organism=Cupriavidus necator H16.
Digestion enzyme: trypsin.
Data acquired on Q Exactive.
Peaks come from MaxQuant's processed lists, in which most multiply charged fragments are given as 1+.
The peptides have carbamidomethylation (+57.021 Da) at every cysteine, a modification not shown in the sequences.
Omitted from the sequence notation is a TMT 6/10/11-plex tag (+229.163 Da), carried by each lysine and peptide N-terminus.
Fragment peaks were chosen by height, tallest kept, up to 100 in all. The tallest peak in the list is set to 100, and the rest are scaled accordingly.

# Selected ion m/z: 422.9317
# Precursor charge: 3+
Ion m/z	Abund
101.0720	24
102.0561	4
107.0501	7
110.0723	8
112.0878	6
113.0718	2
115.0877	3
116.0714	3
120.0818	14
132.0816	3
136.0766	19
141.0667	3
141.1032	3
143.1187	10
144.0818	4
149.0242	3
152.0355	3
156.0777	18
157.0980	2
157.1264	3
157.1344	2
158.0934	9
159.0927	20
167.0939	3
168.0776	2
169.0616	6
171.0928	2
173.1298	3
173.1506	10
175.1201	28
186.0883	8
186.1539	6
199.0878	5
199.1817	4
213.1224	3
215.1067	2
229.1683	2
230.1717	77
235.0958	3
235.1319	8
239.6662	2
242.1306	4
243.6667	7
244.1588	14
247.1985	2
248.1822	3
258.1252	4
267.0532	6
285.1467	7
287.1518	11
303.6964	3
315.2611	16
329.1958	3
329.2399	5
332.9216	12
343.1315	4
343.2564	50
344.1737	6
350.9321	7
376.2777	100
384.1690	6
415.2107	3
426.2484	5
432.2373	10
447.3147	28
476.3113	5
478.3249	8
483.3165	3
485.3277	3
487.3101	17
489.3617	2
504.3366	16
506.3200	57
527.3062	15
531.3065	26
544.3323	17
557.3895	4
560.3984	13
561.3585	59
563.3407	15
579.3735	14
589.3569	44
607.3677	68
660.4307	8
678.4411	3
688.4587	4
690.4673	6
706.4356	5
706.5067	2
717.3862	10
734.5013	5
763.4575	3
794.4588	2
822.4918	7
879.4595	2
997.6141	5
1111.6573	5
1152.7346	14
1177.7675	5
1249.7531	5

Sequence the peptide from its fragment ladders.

Converting the precursor at m/z 422.9317 (3+) to neutral mass gives 1265.773 Da.

With water plus a proton (19.018) as the starting point, the y ladder from the C-terminus reads:
y1 376.2777: +357.2599 = K(+229.16)
y2 504.3366: +128.0589 = Q
y3 561.3585: +57.0219 = G
y4 660.4307: +99.0722 = V
From the last y ion to the whole peptide (MH+): 606.35 = residues not identified by this step

b ions: N-terminus first, starting mass one proton (1.007):
b1 343.2564: +342.2491 = L/I with the terminal +229.16
b2 506.3200: +163.0636 = Y
b3 607.3677: +101.0477 = T
b4 706.4356: +99.0679 = V
b5 763.4575: +57.0219 = G
Delta mass, final b ion to full peptide (MH+ minus water): 485.31 = tentatively K(+229.16) + Q, order unknown

LYTVGQK, calculated mass 1265.775 Da, is the peptide that was matched. The ladders do not distinguish L from I.

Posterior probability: 99%
Marked peaks: {"y(1)": 376.2777, "y(2)": 504.3366, "y(3)": 561.3585, "y(4)": 660.4307, "b(1)": 343.2564, "b(2)": 506.3200, "b(3)": 607.3677, "b(4)": 706.4356, "b(5)": 763.4575, "y(2)-NH3": 487.3101, "y(2)-NH3(2+)": 244.1588, "y(3)-NH3": 544.3323, "b(3)-H2O": 589.3569, "a(1)": 315.2611, "a(2)": 478.3249, "a(3)": 579.3735, "a(4)": 678.4411, "int(VG)": 157.0980, "int(GQ-CO)": 158.0934, "int(GQ)": 186.0883, "imm(Q)": 101.0720, "imm(Y)": 136.0766, "whole tag": 230.1717}